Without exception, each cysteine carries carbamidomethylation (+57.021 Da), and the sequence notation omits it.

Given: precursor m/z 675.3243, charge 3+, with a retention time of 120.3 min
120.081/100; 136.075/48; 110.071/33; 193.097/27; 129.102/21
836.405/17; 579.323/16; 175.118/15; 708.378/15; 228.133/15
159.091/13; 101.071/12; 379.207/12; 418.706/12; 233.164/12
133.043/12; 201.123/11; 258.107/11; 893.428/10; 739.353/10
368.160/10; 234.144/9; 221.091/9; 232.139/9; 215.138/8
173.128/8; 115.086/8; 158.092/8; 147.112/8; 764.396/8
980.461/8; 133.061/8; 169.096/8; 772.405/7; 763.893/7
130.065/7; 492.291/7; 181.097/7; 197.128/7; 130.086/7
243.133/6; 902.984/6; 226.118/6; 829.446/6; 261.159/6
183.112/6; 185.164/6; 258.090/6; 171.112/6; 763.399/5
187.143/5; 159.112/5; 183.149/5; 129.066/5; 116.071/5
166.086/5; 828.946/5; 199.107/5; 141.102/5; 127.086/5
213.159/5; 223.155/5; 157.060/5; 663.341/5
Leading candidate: LSVQELVDCSGPCSLFGR
Posterior probability: 0.99
Runners-up: none
Monoisotopic mass: 2022.9503 Da
Mass error: +0.4 ppm
Cleavages seen: 10 of 17
Observed mass: 2022.951 Da
Stretches of unproven order: L1-S2, V3-C9
Ions assigned: 120.081 (imm F), 836.405 (y7), 579.323 (y5), 175.118 (y1), 101.071 (imm Q), 379.207 (y3), 418.706 (y7^2), 133.043 (imm C(cam)), 201.123 (b2), 893.428 (y8), 739.353 (y6), 232.139 (y2), 173.128 (a2), 158.092 (y1-NH3), 980.461 (y9), 492.291 (y4), 183.112 (b2-H2O)

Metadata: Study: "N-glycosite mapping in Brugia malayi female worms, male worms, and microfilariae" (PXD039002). Taxon: Brugia malayi. The sample: material: microfilariae; time: microfilariae; treatment: PNGase F deglycosylation in 18O water; extract: total tryptic peptides (no enrichment). Protein digestion was performed with trypsin. MS/MS on Q Exactive, fragmentation by HCD.